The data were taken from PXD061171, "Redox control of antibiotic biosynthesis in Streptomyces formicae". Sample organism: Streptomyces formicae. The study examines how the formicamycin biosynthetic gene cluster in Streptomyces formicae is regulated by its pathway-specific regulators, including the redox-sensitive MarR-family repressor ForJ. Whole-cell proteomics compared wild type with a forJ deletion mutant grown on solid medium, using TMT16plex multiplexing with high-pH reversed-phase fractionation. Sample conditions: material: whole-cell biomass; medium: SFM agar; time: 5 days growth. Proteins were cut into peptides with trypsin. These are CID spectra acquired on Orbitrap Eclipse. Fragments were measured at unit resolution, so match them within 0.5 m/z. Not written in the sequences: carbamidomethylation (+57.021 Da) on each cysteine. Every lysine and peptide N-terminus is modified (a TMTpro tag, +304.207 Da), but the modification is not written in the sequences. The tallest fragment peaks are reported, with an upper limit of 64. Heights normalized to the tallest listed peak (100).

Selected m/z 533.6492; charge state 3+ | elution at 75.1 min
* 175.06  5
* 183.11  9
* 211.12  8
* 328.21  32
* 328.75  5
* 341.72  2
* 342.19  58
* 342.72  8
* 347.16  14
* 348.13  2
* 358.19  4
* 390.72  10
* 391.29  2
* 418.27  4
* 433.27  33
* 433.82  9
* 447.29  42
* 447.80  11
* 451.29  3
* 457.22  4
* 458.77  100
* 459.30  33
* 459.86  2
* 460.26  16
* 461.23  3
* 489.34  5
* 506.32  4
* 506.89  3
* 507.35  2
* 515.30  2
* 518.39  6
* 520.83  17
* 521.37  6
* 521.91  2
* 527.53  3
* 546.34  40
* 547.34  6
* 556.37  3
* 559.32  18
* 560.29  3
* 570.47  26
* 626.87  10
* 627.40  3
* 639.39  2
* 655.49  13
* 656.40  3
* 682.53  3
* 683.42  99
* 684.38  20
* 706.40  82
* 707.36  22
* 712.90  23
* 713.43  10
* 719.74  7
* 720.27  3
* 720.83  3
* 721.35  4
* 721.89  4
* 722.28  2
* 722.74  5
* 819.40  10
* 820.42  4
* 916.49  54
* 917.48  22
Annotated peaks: {"175.06": "y1", "347.16": "y3", "460.26": "y4", "559.32": "y5", "706.40": "y6", "819.40": "y7", "916.49": "y8", "458.77": "y8++", "418.27": "b1", "489.34": "b2", "546.34": "b3", "683.42": "b4", "342.19": "b4++", "390.72": "b5++", "447.29": "b6++", "520.83": "b7++", "570.47": "b8++", "626.87": "b9++", "655.49": "b10++", "712.90": "b11++", "461.23": "y4 13C", "547.34": "b3 13C", "560.29": "y5 13C", "684.38": "b4 13C", "707.36": "y6 13C", "820.42": "y7 13C", "917.48": "y8 13C"}
Peptide call: LAGHPIFVLGDR (near certain)
Precursor mass error: -0.5 ppm; Intensity explained: 75%; Backbone bonds with an ion: 11 of 11; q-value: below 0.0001; Protein match: Lipid II isoglutaminyl synthase (glutamine-hydrolyzing) subunit MurT (murT, A0A291Q1J9); Residues: 350-361; Taxon: Streptomyces formicae